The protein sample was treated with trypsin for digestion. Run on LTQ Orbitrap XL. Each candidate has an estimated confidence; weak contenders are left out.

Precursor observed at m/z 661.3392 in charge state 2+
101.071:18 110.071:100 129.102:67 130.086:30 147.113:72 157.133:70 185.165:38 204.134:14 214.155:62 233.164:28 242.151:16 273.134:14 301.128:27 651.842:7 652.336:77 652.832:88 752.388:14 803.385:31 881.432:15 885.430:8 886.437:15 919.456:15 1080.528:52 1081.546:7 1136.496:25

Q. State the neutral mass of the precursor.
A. 1320.664 Da, where the mass equals 2 times (m/z − 1.00728).

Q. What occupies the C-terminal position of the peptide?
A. Lysine, K.

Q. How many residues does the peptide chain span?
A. Number of residues: 11.

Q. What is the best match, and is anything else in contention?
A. QIAQEFSNEKK, fairly confident

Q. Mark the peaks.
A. 101.071 = a1, 129.102 = y1-H2O, 130.086 = y1-NH3, 147.113 = y1, 214.155 = a2, 242.151 = b2, 652.336 = precursor-H2O(2+), 652.832 = precursor-NH3(2+), 752.388 = y6, 881.432 = y7, 1080.528 = y9

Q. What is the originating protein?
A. Transcriptional dual regulator / CysB-O-acetyl-L-serine (cysB, Q88KG3), residues 82 to 92.

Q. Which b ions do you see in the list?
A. b2.

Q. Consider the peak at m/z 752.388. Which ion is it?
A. m/z 752.388, ion y6, the last 6 residues (FSNEKK), charge 1+.